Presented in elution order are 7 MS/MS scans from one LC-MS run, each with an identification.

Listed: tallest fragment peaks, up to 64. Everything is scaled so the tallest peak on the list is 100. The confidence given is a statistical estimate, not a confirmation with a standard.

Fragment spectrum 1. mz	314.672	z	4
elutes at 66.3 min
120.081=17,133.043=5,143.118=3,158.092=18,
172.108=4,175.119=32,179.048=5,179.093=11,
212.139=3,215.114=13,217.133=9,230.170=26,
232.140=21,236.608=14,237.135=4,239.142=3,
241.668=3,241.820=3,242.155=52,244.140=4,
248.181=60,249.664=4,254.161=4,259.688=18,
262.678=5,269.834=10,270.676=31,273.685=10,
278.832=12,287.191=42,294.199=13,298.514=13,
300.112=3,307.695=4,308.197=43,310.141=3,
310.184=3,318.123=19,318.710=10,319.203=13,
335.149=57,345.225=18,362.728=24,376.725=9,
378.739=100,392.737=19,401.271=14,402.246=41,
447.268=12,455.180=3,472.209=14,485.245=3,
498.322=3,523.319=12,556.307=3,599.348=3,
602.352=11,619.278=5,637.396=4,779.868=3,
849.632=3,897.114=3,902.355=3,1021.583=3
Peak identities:
175.119,y1+ +R
335.149,y2+ +C(cam)
472.209,y3+ +H
236.608,y3++
619.278,y4+ +F
310.141,y4++
485.245,y7++ +PRP
287.191,b1+ +(tmt)-G
270.676,b3++ +PR
637.396,b4+ +P
319.203,b4++
392.737,b5++ +F
158.092,y1-NH3+
318.123,y2-NH3+
455.180,y3-NH3+
523.319,b3-NH3+
120.081,F immonium
133.043,C(cam) immonium
230.170,intact tag
Best hit: (tmt)-GPRPFHC(cam)R (99%)
Intensity explained: 36%

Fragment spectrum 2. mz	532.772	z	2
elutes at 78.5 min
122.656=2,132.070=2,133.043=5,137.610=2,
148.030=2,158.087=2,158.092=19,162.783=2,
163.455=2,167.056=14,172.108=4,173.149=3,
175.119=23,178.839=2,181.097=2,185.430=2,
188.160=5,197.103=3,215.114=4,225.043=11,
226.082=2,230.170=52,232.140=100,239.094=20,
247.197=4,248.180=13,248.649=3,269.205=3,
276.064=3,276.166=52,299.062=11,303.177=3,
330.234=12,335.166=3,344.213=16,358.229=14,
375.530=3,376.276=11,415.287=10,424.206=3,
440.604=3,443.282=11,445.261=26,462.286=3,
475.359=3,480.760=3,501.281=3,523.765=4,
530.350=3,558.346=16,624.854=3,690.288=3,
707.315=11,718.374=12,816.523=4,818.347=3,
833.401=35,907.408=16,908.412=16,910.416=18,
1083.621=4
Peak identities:
175.119,y1+ +R
232.140,y2+ +G
707.315,y6+
358.229,b1+ +(tmt)-Q
445.261,b2+ +S
558.346,b3+ +L
718.374,b4+ +C(cam)
833.401,b5+ +D
158.092,y1-NH3+
215.114,y2-NH3+
690.288,y6-NH3+
330.234,a1+
530.350,a3+
523.765,precursor-H2O++
276.064,C(cam)D internal
133.043,C(cam) immonium
230.170,intact tag
Best hit: (tmt)-QSLC(cam)DGR (95%)
Intensity explained: 53%

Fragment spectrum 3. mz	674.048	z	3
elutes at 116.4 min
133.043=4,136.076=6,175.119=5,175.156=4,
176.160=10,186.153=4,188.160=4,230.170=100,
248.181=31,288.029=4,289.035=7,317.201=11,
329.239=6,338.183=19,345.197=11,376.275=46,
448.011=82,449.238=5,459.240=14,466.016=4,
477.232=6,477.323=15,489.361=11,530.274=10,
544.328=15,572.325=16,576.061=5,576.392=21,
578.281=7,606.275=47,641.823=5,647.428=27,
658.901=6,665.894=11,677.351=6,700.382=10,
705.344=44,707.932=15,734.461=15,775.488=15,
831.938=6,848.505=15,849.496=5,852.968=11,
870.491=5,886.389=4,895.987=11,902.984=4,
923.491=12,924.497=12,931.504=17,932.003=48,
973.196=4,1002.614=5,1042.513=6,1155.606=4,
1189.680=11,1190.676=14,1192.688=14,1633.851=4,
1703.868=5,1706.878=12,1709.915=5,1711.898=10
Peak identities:
376.275,y1+ +K(tmt)
489.361,y2+ +L
576.392,y3+ +S
647.428,y4+ +A
734.461,y5+ +S
848.505,y6+ +N
707.932,y11++
317.201,b1+ +(tmt)-S
477.232,b2+ +C(cam)
606.275,b3+ +E
705.344,b4+ +V
530.274,b7++ +PTR
1042.513,b7-NH3+
1155.606,b8-NH3+
449.238,a2+
578.281,a3+
677.351,a4+
133.043,C(cam) immonium
230.170,intact tag
Best hit: (tmt)-SC(cam)EVPTRLNSASLK(tmt) (99%)
Intensity explained: 43%

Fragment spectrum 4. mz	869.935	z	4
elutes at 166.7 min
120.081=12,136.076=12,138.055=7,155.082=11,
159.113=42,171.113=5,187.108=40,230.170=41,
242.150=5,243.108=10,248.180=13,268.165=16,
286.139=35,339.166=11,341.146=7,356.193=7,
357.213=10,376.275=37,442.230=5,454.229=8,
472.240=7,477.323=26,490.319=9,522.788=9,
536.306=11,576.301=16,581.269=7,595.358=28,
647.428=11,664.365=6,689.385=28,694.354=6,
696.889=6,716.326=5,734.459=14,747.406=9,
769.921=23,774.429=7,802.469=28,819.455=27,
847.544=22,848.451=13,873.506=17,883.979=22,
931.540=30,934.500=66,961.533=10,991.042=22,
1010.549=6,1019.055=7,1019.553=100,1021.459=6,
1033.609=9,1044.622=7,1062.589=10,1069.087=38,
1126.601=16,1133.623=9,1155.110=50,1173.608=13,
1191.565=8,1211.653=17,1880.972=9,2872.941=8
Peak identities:
376.275,y1+ +K(tmt)
536.306,y2+ +C(cam)
664.365,y3+ +Q
576.301,b3+ +(tmt)-MNT
689.385,b4+ +L
802.469,b5+ +L
873.506,b6+ +A
1173.608,b9+ +NGE
747.406,y4-H2O+
848.451,y5-CH4SO+
961.533,y6-CH4SO+
1062.589,y7-CH4SO+
1133.623,y8-CH4SO+
120.081,F immonium
136.076,Y immonium
230.170,intact tag
Best hit: (tmt)-MNTLLANGEVPGLFEGDEYATLM(ox)TQC(cam)K(tmt) (90%)
Intensity explained: 24%

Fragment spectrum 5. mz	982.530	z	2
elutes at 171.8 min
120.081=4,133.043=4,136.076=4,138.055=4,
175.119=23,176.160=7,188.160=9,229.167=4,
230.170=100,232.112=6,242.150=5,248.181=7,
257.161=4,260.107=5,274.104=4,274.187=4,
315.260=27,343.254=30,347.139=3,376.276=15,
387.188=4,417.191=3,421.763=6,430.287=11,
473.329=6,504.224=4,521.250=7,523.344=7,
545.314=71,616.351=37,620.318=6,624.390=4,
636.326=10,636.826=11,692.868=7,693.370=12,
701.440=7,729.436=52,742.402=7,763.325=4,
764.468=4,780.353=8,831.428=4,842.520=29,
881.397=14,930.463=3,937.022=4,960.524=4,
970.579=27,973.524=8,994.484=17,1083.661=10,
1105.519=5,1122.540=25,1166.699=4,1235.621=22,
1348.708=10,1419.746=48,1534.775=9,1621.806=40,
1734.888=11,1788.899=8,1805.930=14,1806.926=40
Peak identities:
175.119,y1+ +R
274.187,y2+ +V
521.250,y4+ +SC(cam)
620.318,y5+ +V
780.353,y6+ +C(cam)
881.397,y7+ +T
994.484,y8+ +L
1122.540,y9+ +Q
1235.621,y10+ +L
1348.708,y11+ +L
1419.746,y12+ +A
1534.775,y13+ +D
1621.806,y14+ +S
343.254,b1+ +(tmt)-I
430.287,b2+ +S
545.314,b3+ +D
616.351,b4+ +A
729.436,b5+ +L
842.520,b6+ +L
970.579,b7+ +Q
1083.661,b8+ +L
257.161,y2-NH3+
417.191,y3-NH3+
504.224,y4-NH3+
763.325,y6-NH3+
1105.519,y9-NH3+
1166.699,b9-H2O+
315.260,a1+
701.440,a5+
973.524,precursor-H2O++
232.112,C(cam)V-CO internal
242.150,LQ internal
260.107,C(cam)V internal
274.104,SDA internal
347.139,C(cam)VS internal
387.188,SDAL internal
133.043,C(cam) immonium
230.170,intact tag
Best hit: (tmt)-ISDALLQLTC(cam)VSC(cam)VR (99%)
Intensity explained: 76%

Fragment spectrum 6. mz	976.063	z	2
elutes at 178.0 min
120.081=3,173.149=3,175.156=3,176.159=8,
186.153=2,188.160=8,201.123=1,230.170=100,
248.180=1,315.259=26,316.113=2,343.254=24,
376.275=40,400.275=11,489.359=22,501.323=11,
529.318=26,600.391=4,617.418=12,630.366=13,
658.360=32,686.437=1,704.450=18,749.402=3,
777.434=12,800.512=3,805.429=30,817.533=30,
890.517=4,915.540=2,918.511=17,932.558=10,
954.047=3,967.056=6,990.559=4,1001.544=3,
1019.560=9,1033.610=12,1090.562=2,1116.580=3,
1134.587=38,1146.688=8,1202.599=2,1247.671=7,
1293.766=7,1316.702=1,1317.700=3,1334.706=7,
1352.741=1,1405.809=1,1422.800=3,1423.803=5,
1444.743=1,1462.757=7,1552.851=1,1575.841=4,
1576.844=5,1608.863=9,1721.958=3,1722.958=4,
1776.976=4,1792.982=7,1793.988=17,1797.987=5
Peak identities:
376.275,y1+ +K(tmt)
489.359,y2+ +L
617.418,y3+ +Q
704.450,y4+ +S
817.533,y5+ +L
932.558,y6+ +D
1033.610,y7+ +T
1146.688,y8+ +L
1293.766,y9+ +F
1422.800,y10+ +E
1608.863,y12+ +GE
343.254,b1+ +(tmt)-I
400.275,b2+ +G
529.318,b3+ +E
658.360,b4+ +E
805.429,b5+ +F
918.511,b6+ +L
1019.560,b7+ +T
1134.587,b8+ +D
1247.671,b9+ +L
1334.706,b10+ +S
1462.757,b11+ +Q
1575.841,b12+ +L
600.391,y3-NH3+
686.437,y4-H2O+
800.512,y5-NH3+
915.540,y6-NH3+
1001.544,b7-H2O+
1116.580,b8-H2O+
1316.702,b10-H2O+
1444.743,b11-H2O+
315.259,a1+
501.323,a3+
630.366,a4+
777.434,a5+
890.517,a6+
967.056,precursor-H2O++
201.123,LS internal
316.113,GEE internal
120.081,F immonium
230.170,intact tag
1423.803,y10+ isotope
1576.844,b12+ isotope
Best hit: (tmt)-IGEEFLTDLSQLK(tmt) (99%)
Intensity explained: 87%

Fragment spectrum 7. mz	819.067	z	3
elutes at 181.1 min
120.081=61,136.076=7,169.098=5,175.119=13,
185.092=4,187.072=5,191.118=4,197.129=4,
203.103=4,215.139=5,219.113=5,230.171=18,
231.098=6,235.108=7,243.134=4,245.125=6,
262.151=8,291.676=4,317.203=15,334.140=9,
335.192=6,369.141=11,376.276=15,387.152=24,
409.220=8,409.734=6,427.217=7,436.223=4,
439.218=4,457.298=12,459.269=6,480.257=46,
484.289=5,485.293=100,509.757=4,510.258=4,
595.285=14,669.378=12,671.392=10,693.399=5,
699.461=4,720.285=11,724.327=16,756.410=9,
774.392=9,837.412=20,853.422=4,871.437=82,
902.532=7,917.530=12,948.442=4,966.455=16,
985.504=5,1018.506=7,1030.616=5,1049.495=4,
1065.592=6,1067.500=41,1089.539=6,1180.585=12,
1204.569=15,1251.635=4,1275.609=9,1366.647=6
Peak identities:
175.119,y1+ +R
262.151,y2+ +S
409.220,y3+ +F
480.257,y4+ +A
595.285,y5+ +D
724.327,y6+ +E
837.412,y7+ +L
966.455,y8+ +E
1067.500,y9+ +T
1180.585,y10+ +I
1251.635,y11+ +A
1366.647,y12+ +D
317.203,b1+ +(tmt)-S
485.293,b3+ +PA
669.378,b5+ +PS
756.410,b6+ +S
871.437,b7+ +D
1018.506,b8+ +F
1089.539,b9+ +A
1204.569,b10+ +D
1275.609,b11+ +A
245.125,y2-NH3+
948.442,y8-H2O+
1049.495,y9-H2O+
853.422,b7-H2O+
457.298,a3+
169.098,PA internal
185.092,PS internal
187.072,AD internal
191.118,FA-CO internal
197.129,IT-H2O internal
203.103,TE-CO internal
215.139,IT internal
219.113,FA internal
231.098,TE internal
235.108,FS internal
243.134,EL internal
334.140,DFA internal
387.152,PSSD internal
120.081,F immonium
230.171,intact tag
Best hit: (tmt)-SPAPSSDFADAITELEDAFSR (99%)
Intensity explained: 81%

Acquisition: The origin of the sample is Homo sapiens. Protease for the digest: trypsin. Recorded with HCD fragmentation (instrument: Q Exactive).